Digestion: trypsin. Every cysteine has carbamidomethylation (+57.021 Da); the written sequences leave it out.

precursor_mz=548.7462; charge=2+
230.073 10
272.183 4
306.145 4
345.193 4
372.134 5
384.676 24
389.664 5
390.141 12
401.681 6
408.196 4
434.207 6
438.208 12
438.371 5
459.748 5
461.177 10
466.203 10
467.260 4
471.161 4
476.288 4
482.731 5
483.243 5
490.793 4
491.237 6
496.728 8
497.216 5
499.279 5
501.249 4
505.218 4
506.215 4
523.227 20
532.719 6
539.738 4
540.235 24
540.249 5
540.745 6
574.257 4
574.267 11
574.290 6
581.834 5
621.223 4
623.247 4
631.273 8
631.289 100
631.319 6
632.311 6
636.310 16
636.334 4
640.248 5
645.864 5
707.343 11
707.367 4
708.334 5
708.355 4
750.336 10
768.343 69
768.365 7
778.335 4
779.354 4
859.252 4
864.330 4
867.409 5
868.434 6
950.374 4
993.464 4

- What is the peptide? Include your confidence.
  DNVHGLAY(ph)K, near certain, 99%

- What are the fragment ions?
  390.141 is y2, 461.177 is y3, 574.267 is y4, 631.289 is y5, 768.343 is y6, 384.676 is y6++, 867.409 is y7, 434.207 is y7++, 491.237 is y8++, 230.073 is b2, 466.203 is b4, 523.227 is b5, 636.310 is b6, 707.343 is b7, 950.374 is b8, 505.218 is b5-H2O, 438.208 is a4, 539.738 is parent-H2O++, 540.235 is parent-NH3++, 408.196 is internal NVHG

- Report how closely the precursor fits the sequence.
  The calculated m/z is 548.7448, so the error is +2.6 ppm.